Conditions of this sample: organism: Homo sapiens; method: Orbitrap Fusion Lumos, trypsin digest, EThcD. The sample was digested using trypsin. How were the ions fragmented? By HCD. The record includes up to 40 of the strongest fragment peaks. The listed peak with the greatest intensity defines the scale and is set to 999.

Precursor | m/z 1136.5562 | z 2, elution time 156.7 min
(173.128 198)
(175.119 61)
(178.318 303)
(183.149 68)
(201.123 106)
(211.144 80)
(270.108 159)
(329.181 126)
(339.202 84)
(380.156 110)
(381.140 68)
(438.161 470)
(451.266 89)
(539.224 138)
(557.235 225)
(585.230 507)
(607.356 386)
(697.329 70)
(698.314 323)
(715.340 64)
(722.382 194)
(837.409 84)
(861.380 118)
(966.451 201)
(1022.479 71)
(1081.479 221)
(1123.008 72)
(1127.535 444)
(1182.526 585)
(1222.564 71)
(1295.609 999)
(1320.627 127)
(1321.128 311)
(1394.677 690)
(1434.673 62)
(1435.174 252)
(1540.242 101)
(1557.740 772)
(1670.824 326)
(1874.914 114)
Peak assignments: 175.119 y(1)+, 451.266 y(3)+, 607.356 y(5)+, 722.382 y(6)+, 837.409 y(7)+, 966.451 y(8)+, 1081.479 y(9)+, 1182.526 y(10)+, 1295.609 y(11)+, 1394.677 y(12)+, 1557.740 y(13)+, 1670.824 y(14)+, 1874.914 y(16)+, 715.340 b(7)+, 380.156 b(4)-H2O+, 381.140 b(4)-NH3+, 438.161 b(5)-NH3+, 585.230 b(6)-NH3+, 697.329 b(7)-H2O+, 698.314 b(7)-NH3+, 861.380 b(8)-NH3+, 1127.535 precursor-H2O++, 270.108 internal-GPD
Match: QGPDGFLYVLTDEDDGVLYR
Conf.: 0.90
Share of listed intensity explained: 75% | Bond coverage: 13 of 19